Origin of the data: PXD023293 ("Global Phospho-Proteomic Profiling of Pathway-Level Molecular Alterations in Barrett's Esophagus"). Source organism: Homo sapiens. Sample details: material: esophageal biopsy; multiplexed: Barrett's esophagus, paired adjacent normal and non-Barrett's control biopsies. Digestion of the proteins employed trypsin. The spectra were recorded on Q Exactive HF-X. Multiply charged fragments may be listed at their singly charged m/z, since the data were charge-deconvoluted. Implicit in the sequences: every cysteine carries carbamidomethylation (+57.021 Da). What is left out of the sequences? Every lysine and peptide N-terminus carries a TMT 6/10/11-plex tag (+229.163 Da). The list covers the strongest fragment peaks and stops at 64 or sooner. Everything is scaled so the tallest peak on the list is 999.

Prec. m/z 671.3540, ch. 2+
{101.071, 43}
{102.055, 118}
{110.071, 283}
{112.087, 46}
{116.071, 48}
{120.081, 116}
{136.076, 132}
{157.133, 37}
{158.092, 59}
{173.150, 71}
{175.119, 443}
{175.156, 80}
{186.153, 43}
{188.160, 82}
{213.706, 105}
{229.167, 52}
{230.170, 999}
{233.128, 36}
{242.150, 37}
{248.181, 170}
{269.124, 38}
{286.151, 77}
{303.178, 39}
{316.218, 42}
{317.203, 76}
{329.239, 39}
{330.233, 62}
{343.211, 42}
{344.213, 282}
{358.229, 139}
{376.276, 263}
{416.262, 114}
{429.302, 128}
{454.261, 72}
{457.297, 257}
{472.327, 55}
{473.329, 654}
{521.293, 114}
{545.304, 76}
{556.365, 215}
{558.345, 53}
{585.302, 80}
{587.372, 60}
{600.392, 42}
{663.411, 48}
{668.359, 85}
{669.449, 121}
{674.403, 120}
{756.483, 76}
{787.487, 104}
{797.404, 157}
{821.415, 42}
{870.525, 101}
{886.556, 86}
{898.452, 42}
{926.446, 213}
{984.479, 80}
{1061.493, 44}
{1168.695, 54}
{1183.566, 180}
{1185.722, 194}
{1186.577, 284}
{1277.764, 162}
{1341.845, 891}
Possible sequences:
* QYFEEIQR (99%)
PTMs: only the fixed ones | Formula: C58[13C]4H93N14[15N]O18 | Precursor error: +0.5 ppm | Intensity explained: 35% | Backbone bonds with an ion: 7 of 7 | Source protein: Nuclear receptor coactivator 5 (NCOA5, Q9HCD5) | Protein positions: 183-190 | Organism: Homo sapiens
Peak identities: y(1)+ at 175.119, y(2)+ at 303.178, y(3)+ at 416.262, y(4)+ at 545.304, y(6)+ at 821.415, y(7)+ at 984.479, b(1)+ at 358.229, b(2)+ at 521.293, b(3)+ at 668.359, b(4)+ at 797.404, b(5)+ at 926.446, y(1)-NH3+ at 158.092, y(2)-NH3+ at 286.151, a(1)+ at 330.233, a(5)+ at 898.452, immonium Q at 101.071, immonium E at 102.055, immonium R-NH3 at 112.087, immonium F at 120.081, immonium Y at 136.076, intact tag at 230.170